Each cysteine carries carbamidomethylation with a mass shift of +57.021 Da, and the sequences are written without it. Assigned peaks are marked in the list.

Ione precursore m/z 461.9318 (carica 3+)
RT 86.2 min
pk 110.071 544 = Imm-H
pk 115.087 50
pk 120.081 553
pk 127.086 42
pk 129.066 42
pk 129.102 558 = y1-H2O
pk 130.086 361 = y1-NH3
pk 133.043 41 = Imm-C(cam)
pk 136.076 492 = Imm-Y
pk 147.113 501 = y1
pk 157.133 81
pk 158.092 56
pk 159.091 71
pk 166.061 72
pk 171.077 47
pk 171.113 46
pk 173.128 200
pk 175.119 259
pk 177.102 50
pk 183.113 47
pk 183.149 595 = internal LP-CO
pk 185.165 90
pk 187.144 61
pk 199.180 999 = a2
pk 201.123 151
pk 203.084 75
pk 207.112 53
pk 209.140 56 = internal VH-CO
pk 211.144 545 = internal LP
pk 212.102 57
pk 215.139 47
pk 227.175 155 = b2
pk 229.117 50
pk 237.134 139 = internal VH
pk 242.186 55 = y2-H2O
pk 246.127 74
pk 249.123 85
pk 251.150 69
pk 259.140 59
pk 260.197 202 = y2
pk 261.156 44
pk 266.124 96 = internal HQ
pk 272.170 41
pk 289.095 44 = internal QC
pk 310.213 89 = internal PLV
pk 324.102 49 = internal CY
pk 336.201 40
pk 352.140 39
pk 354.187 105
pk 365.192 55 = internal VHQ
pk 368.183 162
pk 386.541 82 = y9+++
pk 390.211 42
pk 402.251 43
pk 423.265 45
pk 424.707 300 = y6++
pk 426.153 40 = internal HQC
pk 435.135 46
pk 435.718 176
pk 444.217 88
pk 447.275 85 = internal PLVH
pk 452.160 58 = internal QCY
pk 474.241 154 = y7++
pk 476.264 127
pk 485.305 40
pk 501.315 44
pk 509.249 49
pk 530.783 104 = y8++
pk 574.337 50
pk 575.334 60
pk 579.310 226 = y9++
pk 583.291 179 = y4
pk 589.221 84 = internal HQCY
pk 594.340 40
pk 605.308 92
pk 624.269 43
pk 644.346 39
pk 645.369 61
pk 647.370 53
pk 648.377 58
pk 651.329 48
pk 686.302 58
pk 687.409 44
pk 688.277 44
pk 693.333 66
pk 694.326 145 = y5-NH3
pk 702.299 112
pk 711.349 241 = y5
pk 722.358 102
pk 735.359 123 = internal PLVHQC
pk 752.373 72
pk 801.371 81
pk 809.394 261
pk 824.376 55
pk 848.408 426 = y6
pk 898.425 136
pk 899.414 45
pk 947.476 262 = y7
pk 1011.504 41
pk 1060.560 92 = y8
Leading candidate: LLPLVHQCYLK [99%]
Molecular formula: C65H106N16O15S
Calculated mass: 1382.7744 Da
Precursor mass error: -0.6 ppm
Matched intensity: 61%
Backbone bonds with an ion: 8 of 10
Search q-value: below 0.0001
Protein's organism: Mus musculus
Neutral mass: 1382.774 Da

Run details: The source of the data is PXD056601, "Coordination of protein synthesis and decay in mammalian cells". The sample comes from Mus musculus. Peptides were generated by digestion with trypsin. Tandem mass spectra were obtained on Orbitrap Exploris 480 by means of HCD fragmentation.